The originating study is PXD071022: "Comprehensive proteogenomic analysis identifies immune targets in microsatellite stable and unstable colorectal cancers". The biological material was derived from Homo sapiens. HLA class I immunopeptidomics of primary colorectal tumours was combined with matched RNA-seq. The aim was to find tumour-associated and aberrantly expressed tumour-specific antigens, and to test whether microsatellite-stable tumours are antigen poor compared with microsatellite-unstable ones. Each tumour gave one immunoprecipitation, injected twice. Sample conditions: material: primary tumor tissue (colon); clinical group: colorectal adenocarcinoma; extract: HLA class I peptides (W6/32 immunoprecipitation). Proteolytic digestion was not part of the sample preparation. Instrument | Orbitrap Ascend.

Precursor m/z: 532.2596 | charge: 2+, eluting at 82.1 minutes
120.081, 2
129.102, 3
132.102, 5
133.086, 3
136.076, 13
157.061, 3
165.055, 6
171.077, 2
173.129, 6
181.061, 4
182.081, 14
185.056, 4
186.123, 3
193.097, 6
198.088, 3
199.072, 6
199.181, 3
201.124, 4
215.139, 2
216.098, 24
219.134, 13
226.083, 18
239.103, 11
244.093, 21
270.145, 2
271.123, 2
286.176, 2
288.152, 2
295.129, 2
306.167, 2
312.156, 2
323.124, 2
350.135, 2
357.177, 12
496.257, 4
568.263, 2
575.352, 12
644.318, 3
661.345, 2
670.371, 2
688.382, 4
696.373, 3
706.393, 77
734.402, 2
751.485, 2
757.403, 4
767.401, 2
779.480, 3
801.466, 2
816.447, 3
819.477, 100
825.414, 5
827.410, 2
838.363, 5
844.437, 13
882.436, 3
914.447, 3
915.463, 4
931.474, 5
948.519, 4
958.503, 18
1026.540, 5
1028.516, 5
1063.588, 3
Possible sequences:
1. GKYFSLEGY [fairly high]
Mods: none
Molecular formula: C51H70N10O15
Monoisotopic mass: 1062.5022 Da
Error: +2.3 ppm
Explained intensity: 12%
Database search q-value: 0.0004
From protein: Zinc finger protein 587B (ZNF587B, E7ETH6)
Protein positions: 304-312
Protein's organism: Homo sapiens
Observed mass: 1062.505 Da
Residues whose order the peaks leave open: G1-K2, Y3-F4, S5-L6
Fragment ions: [(182.081, "y1"), (239.103, "y2"), (568.263, "y5"), (186.123, "b2"), (496.257, "b4"), (696.373, "b6"), (825.414, "b7"), (882.436, "b8"), (350.135, "y3-H2O"), (120.081, "imm(F)"), (136.076, "imm(Y)")]